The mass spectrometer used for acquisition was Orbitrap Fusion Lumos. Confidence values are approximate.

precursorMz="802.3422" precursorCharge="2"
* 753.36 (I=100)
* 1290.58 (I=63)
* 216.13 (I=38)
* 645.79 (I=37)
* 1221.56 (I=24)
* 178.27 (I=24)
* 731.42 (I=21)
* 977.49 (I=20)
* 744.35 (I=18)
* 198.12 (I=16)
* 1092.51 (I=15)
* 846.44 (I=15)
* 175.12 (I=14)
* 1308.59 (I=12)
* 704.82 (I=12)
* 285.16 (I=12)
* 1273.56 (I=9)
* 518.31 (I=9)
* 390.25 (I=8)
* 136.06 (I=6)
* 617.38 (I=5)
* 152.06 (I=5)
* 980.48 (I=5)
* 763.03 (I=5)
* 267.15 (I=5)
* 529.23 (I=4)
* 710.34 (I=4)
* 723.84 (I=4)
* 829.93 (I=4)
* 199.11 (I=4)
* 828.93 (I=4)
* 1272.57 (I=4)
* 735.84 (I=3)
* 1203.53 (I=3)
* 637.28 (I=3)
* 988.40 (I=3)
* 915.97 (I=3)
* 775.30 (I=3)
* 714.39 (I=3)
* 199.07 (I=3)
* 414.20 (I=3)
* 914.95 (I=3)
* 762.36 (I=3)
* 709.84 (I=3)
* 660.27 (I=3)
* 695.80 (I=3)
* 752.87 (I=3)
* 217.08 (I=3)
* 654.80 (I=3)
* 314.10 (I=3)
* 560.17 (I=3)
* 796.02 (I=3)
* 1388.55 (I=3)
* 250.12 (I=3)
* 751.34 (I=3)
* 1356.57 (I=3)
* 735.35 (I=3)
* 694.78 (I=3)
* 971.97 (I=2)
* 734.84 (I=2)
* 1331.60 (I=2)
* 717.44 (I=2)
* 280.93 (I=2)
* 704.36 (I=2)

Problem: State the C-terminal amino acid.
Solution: Arginine, R.

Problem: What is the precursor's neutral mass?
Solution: The m/z less the proton mass (1.00728), all multiplied by 2, is 1602.670 Da.

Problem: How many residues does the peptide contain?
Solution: Its length is 13 residues.

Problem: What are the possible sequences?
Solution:
1) SKS[Phospho]EDMDNVQSKR	high, 99%

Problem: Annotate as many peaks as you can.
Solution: y1 (175.12); y3 (390.25); y4 (518.31); y5 (617.38); y6 (731.42); y7 (846.44); y8 (977.49); y9 (1092.51); y10 (1221.56); y11 (1388.55); y11++ (694.78); b2 (216.13); y6-NH3 (714.39); y11-H3PO4 (1290.58); y11-H3PO4++ (645.79); y12-H3PO4++ (709.84); b2-H2O (198.12); b2-NH3 (199.11); b3-H3PO4 (285.16); b4-H3PO4 (414.20); b5-H3PO4 (529.23); b6-H3PO4 (660.27); b7-H3PO4 (775.30); b9-H3PO4 (988.40); b12-H3PO4 (1331.60); precursor-H3PO4++ (753.36); y12-H3PO4++ isotope (710.34)